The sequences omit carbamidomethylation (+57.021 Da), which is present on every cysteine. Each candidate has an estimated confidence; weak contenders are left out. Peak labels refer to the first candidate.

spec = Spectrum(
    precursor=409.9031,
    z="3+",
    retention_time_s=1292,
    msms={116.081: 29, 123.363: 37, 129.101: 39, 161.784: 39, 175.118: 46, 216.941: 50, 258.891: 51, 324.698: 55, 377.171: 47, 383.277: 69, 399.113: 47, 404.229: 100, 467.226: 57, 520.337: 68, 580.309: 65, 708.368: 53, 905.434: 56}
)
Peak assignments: 175.118 [y1+], 467.226 [y3+], 580.309 [y4+], 708.368 [y5+], 383.277 [b3+], 520.337 [b4+], 324.698 [b5++], 404.229 [precursor-NH3+++]
Proposed sequence: RLLHQLQ(+0.98)YR
Probability: 95%
Modifications: deamidation on Q7
Molecular formula: C55H90N18O14
Calculated monoisotopic mass: 1226.6884 Da
Precursor error: -0.7 ppm
Intensity explained: 57%
Backbone bonds with an ion: 5 of 8
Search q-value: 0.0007
Protein match: Coenzyme F420:L-glutamate ligase (fbiB, A0A0D8FYH7)
Observed mass: 1226.687 Da
Order taken from the database: R1-L3, Q7-Y8

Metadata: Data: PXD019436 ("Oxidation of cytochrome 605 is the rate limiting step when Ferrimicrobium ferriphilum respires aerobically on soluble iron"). Taxonomy: Ferrimicrobium acidiphilum DSM 19497. The sample: strain: DSM 19497; material: cells. Digest: trypsin. The fragmentation method was HCD, and the measurements were made on Orbitrap Fusion.